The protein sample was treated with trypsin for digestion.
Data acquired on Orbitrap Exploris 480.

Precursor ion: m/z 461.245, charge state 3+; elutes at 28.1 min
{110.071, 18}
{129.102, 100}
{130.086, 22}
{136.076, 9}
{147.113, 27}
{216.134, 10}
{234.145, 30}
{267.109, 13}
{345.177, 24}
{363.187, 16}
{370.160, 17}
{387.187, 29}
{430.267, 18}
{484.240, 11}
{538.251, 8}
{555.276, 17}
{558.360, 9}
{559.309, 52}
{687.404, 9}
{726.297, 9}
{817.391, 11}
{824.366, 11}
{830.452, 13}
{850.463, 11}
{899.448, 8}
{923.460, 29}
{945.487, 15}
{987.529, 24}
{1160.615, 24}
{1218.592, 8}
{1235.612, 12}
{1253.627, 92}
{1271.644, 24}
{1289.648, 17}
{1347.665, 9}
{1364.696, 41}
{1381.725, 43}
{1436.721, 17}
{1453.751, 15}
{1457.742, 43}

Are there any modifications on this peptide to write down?
No.

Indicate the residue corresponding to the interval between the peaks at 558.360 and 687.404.
Delta = 129.044; match: glutamate (E) (residue mass 129.043).

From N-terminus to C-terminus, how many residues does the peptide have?
The peptide has 11 residues.

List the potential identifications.
KHEHYEKPSVK, probability 90%; or KHEHYEKPVSK, probability 5%

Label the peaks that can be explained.
129.102 y(1)-H2O | 1253.627 y(10) | 1381.725 precursor | 147.113 y(1) | 987.529 y(8) | 130.086 y(1)-NH3 | 430.267 y(4) | 110.071 imm H | 1235.612 b(10) | 850.463 y(7) | 824.366 b(6) | 558.360 y(5) | 687.404 y(6) | 136.076 imm Y | 1218.592 b(10)-NH3